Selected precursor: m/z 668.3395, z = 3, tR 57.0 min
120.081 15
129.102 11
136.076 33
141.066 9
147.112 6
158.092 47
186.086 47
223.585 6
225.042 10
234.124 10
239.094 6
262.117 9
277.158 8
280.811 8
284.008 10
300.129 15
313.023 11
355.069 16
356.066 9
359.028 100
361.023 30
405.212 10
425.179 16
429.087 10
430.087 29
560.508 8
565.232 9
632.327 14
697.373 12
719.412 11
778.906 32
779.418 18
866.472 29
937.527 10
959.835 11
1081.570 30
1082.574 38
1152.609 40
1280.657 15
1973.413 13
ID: NANFYLQAGSAFAEMKIK
Probability: 0.99
Other possibilities: none close
Theoretical neutral mass: 2001.9982 Da
Intensity explained: 58%
Bond coverage: 11 of 17
From protein: Polyunsaturated fatty acid lipoxygenase ALOX15B (ALOX15B, O15296)
Location: 181-198
Species: Homo sapiens
Residues the ladder does not order: N1-A2, G9-S10, A13-I17
Interpreted peaks:
120.081  imm(F)
129.102  y1-H2O
136.076  imm(Y)
147.112  y1
158.092  a2
186.086  b2
234.124  int NF-CO
262.117  int NF
300.129  b3
405.212  int YLQ
425.179  int NFY
632.327  y12-NH3(2+)
697.373  y13(2+)
719.412  y6
778.906  y14(2+)
866.472  y7
937.527  y8
1081.570  y10
1082.574  y10 M+1
1152.609  y11
1280.657  y12

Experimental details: Taxonomy: Homo sapiens. The proteins had been digested by trypsin. Peptide fragmentation: HCD.